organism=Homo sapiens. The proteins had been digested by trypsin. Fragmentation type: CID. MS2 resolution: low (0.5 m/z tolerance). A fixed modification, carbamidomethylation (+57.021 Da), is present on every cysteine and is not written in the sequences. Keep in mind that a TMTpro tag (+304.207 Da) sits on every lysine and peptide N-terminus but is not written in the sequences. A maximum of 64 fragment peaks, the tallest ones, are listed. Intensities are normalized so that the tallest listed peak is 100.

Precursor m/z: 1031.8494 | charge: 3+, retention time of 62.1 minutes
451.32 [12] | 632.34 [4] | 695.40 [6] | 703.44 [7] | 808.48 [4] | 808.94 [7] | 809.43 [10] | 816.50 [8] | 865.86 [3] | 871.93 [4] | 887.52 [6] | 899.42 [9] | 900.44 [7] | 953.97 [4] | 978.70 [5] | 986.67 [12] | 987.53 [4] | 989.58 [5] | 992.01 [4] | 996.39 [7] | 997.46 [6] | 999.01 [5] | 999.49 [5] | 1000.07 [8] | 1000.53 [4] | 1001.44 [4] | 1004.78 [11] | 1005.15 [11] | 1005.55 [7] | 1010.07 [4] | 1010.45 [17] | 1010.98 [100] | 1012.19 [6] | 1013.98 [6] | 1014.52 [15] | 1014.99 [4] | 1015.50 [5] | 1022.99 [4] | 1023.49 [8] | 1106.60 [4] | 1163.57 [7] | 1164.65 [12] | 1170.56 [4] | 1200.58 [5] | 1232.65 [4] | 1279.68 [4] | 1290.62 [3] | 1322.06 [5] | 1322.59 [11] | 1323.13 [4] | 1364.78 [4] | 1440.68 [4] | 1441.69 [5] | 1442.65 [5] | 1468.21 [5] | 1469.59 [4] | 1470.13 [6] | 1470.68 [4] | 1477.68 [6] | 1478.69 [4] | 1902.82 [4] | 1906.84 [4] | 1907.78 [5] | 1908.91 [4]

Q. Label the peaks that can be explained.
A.
y1+: 451.32
b3+: 632.34
y3+: 695.40
b4+: 703.44
y4+: 808.48
b12++: 808.94
b5+: 816.50
b14-H2O++: 871.93
b6+: 887.52
b7+: 986.67
b7+ 13C: 987.53
y7+: 1170.56
b9-H2O+: 1232.65
b21++: 1322.59
b10+: 1364.78
y10+: 1477.68
y10+ 13C: 1478.69

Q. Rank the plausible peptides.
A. NNVAIAVTYNHDGSYSM(+15.99)QIEDK
P(correct): 0.99

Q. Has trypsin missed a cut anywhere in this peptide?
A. It has none.